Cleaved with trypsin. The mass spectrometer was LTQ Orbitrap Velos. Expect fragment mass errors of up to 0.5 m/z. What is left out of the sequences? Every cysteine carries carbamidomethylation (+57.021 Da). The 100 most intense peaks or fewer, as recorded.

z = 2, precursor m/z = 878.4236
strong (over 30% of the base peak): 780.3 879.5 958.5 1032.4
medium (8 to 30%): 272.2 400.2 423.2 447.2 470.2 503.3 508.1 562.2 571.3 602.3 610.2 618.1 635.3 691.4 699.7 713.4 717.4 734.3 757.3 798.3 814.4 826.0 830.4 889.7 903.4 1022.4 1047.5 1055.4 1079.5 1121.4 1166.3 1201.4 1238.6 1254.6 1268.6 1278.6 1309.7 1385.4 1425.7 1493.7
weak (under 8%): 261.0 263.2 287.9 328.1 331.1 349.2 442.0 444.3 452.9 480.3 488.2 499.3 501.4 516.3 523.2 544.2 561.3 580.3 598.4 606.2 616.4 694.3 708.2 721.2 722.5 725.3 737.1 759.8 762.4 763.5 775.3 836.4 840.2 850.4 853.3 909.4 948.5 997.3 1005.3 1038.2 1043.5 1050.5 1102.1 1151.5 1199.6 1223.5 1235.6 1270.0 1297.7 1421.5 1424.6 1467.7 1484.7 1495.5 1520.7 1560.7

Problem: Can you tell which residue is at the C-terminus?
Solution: Arginine, R.

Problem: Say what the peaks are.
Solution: y2 +PR at 272.2; y5 +AEV at 571.3; y7 +AA at 713.4; y8 +T at 814.4; y10 +SG at 958.5; y11^2 +Y at 561.3; y12 +F at 1268.6; b4 at 488.2; b5 +F at 635.3; b6 +Y at 798.3; b9 +SGT at 1043.5; b14 at 1484.7; b4-H2O at 470.2; b5-NH3 at 618.1; b6-H2O at 780.3; b12-H2O at 1238.6; b14-NH3 at 1467.7

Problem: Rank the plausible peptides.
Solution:
1) ENPFFYSGTAAAEVPR: 0.99

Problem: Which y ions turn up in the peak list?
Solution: y2, y5, y7, y8, y10, y11 and y12.

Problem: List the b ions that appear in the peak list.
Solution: b4, b5, b6, b9 and b14.

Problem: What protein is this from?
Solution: Metaxin glutathione S-transferase domain-containing protein (LdCL_210024100, A0A3S7WWQ5), residues 236 to 251; the same sequence is also encoded elsewhere (other genes: 4).